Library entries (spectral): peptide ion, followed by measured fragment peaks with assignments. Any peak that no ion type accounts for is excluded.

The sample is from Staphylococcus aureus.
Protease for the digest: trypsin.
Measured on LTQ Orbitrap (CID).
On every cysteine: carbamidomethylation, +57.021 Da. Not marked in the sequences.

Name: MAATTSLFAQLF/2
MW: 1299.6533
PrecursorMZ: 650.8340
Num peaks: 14
279.1704 26 y2
389.2192 14 y3-H2O
407.2293 24 y3
478.2664 46 y4
625.3347 81 y5
658.3217 20 b7-H2O
676.3328 39 b7
823.4024 60 b8
825.4565 17 y7
876.4290 16 b9-H2O
894.4400 49 b9
1004.4875 17 b10-H2O
1022.4980 100 b10
1135.5814 47 b11
Posterior probability: 0.99

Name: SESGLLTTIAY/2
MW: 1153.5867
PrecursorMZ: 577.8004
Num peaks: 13
182.0815 10 y1
253.1185 15 y2
456.2088 16 b5-H2O
467.2492 36 y4
474.2190 35 b5
568.2964 100 y5
587.3021 37 b6
670.3347 5 b7-H2O
681.3795 49 y6
688.3499 26 b7
902.4764 20 b9
955.5089 11 b10-H2O
973.5154 30 b10
Posterior probability: 0.99

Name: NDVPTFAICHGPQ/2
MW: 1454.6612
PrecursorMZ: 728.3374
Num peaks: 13
312.1181 4 b3-NH3
329.1457 27 b3
564.2700 31 y10++
598.2414 10 y5
613.8030 13 y11++
711.3300 16 y6
717.3603 6 a7
719.3373 11 precursor-H2O++
719.8294 11 precursor-NH3++
745.3563 4 b7
782.3622 12 y7
858.4365 5 b8
1127.5310 100 y10
Posterior probability: 0.99